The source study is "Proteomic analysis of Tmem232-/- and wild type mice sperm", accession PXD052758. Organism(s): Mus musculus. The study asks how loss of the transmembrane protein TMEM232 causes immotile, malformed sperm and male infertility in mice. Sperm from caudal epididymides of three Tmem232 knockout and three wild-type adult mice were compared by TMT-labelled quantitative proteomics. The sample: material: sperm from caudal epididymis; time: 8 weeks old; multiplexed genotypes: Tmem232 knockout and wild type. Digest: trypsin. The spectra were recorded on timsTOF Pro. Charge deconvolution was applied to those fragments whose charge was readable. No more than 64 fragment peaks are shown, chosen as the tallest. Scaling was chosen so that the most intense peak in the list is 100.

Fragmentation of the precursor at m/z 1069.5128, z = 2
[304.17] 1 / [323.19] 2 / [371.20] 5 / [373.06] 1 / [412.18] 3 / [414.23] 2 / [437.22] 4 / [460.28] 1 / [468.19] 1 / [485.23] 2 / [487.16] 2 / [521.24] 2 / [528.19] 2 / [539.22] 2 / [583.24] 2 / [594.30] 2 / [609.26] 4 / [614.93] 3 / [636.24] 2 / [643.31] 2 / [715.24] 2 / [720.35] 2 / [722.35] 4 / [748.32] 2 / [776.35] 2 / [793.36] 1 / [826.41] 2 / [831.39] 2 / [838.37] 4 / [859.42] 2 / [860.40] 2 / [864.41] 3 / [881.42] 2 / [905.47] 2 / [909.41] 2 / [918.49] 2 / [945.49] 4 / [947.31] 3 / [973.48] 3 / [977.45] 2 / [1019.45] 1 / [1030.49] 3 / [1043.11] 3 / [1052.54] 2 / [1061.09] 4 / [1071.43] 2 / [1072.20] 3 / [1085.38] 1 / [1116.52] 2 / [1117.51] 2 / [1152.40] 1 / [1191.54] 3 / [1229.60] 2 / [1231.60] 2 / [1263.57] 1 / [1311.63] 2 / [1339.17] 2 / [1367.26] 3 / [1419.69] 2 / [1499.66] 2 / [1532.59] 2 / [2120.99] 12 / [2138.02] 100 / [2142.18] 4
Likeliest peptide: ALWTNDHALAWHLGDDFR
Confidence in the match: very likely, 90%
Mods: none
Calculated monoisotopic mass: 2137.0130 Da
Precursor mass error: -0.9 ppm
Matched intensity: 52%
Source protein: Sushi domain-containing protein 2 (Susd2, Q9DBX3)
Position in protein: 262-279
Residues whose order the peaks leave open: A1-L2, T4-H7, A10-W11, G14-D15, D16-R18
Identified fragments: 371.20 [b3] | 437.22 [y3] | 609.26 [y5] | 722.35 [y6] | 838.37 [b7] | 859.42 [y7] | 909.41 [b8] | 977.45 [y16++] | 1116.52 [y9] | 1229.60 [y10] | 1419.69 [y12-H2O] | 2138.02 [prec]